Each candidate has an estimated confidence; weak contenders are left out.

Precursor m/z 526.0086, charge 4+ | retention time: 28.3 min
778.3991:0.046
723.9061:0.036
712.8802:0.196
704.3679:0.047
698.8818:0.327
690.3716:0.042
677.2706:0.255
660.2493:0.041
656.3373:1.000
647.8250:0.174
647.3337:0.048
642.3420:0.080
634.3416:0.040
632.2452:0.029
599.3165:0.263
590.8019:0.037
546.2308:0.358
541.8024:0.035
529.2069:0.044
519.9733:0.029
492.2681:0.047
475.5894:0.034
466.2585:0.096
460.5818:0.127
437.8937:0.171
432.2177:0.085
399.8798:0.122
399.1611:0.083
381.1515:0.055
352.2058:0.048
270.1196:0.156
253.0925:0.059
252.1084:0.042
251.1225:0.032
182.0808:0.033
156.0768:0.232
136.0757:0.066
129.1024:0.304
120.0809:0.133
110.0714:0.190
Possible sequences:
- NRQKYRHVDNIMFENH - very high
Theoretical neutral mass: 2100.0072 Da
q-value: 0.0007
Protein: Nuclear protein localization protein 4 homolog (NPLOC4, Q8TAT6)
Organism: Homo sapiens
Measured neutral mass: 2100.005 Da
Residues whose order the peaks leave open: N1-Y5, R6-H7
Identified fragments:
| m/z | ion |
|---|---|
| 156.08 | y1 |
| 270.12 | y2 |
| 399.16 | y3 |
| 546.23 | y4 |
| 677.27 | y5 |
| 690.37 | b5 |
| 492.27 | b7^2+ |
| 541.80 | b8^2+ |
| 599.32 | b9^2+ |
| 399.88 | b9^3+ |
| 656.34 | b10^2+ |
| 437.89 | b10^3+ |
| 712.88 | b11^2+ |
| 475.59 | b11^3+ |
| 778.40 | b12^2+ |
| 252.11 | y2-18 |
| 253.09 | y2-17 |
| 381.15 | y3-18 |
| 529.21 | y4-17 |
| 660.25 | y5-17 |
| 590.80 | b9-17^2+ |
| 647.33 | b10-18^2+ |
| 647.83 | b10-17^2+ |
| 704.37 | b11-17^2+ |
| 110.07 | immonium H |
| 120.08 | immonium F |
| 136.08 | immonium Y |

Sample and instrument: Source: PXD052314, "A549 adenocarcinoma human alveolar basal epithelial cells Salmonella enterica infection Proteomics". The study covers Escherichia coli and Homo sapiens. The sample: strain: A549; material: cells. The peptides went into the measurement without being digested by a protease. The instrument was Orbitrap Exploris 480, and the fragmentation method was HCD.